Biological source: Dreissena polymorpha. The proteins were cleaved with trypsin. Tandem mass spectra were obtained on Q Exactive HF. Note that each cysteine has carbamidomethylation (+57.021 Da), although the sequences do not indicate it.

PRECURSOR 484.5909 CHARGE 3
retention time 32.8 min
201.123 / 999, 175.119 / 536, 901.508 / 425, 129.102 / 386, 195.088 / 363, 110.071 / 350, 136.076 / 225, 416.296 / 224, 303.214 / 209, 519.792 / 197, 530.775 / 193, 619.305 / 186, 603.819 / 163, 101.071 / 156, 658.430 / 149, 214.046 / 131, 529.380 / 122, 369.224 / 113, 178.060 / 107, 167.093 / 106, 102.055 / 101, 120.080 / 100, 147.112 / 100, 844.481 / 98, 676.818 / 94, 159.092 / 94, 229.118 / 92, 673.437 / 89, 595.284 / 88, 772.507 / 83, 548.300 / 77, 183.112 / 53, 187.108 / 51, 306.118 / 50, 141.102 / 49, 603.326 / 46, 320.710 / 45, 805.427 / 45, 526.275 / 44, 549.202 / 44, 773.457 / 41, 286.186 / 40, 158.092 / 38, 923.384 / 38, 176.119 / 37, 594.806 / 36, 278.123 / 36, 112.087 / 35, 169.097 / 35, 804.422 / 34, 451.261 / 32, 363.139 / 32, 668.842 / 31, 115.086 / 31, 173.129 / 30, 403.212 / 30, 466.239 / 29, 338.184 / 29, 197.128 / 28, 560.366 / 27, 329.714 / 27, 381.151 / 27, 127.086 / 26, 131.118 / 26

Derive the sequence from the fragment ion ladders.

Precursor m/z 484.5909, charge 3+, neutral mass 1450.751 Da.

Beginning at water plus a proton (19.018), read the y ions from the C-terminus:
y1 175.119: +156.101 = R
y2 303.214: +128.095 = K
y3 416.296: +113.082 = L/I
y4 529.380: +113.084 = L/I
y5 658.430: +129.050 = E
y6 773.457: +115.027 = D
y7 844.481: +71.024 = A
y8 901.508: +57.027 = G
Last y -> MH+ (whole peptide): 550.25 = a gap of unknown composition

Starting from a proton (1.007), the b series reads from the N-terminus:
b2 229.118: +228.111 = possibly D + L/I, or E + V, or M + P
b? 923.384: +694.266 = a gap of unknown composition

b 229.118 plus y 901.508 differs from the neutral mass plus two protons by 322.14 = a gap of unknown composition

These singly charged ions give only part of the sequence: [228.111 Da][322.14 Da]GADELLKR. Leu and Ile weigh the same, so both are written L.

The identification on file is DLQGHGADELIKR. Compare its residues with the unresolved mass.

228.111 = DL (calculated 228.111)
322.14 = QGH (calculated 322.139)
Its calculated mass is 1450.753 Da, and the precursor gives 1450.751.

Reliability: almost certain
What each peak is:
175.119	y_1
303.214	y_2
416.296	y_3
529.380	y_4
658.430	y_5
329.714	y_5(2+)
773.457	y_6
844.481	y_7
901.508	y_8
451.261	y_8(2+)
519.792	y_9(2+)
548.300	y_10(2+)
229.118	b_2
923.384	b_9
158.092	y_1-17
286.186	y_2-17
320.710	y_5-18(2+)
603.326	y_11-18(2+)
603.819	y_11-17(2+)
201.123	a_2
167.093	internal GH-28
195.088	internal GH
381.151	internal HGAD
101.071	immonium Q
102.055	immonium E
110.071	immonium H
112.087	immonium R-17